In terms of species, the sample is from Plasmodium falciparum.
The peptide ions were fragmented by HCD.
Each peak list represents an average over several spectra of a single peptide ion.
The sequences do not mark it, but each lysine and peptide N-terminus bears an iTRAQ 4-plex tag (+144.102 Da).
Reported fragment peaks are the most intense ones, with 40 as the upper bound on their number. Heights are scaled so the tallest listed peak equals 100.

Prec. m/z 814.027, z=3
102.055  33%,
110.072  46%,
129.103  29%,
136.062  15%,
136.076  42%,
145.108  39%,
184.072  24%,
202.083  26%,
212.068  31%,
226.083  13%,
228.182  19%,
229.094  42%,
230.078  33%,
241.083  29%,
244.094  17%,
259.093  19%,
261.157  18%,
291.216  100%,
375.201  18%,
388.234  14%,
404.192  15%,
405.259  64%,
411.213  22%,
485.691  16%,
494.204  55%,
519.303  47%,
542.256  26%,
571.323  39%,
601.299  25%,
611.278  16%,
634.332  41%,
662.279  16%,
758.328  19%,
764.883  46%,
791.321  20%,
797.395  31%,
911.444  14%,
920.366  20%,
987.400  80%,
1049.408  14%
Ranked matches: {"HEMSENDINSNNNYDNNK": "99%"}
Modified residues: only the fixed ones | Elemental formula: C92[13C]6H150N30[15N]2O39S | Monoisotopic mass: 2439.0601 Da | Backbone bonds with an ion: 10 of 17
Ion assignments:
- imm(E), 102.06
- imm(H), 110.07
- imm(Y), 136.08
- tag ion, 145.11
- internal NS-H2O, 184.07
- internal NS, 202.08
- internal EN-H2O, 226.08
- internal NN, 229.09
- internal ND, 230.08
- internal EN, 244.09
- y1, 291.22
- y2-NH3, 388.23
- y2, 405.26
- b2, 411.21
- b7-NH3(2+), 485.69
- b7(2+), 494.20
- y3, 519.30
- b3, 542.26
- b4-H2O, 611.28
- y4, 634.33
- b5, 758.33
- y5, 797.40
- y6, 911.44
- b7, 987.40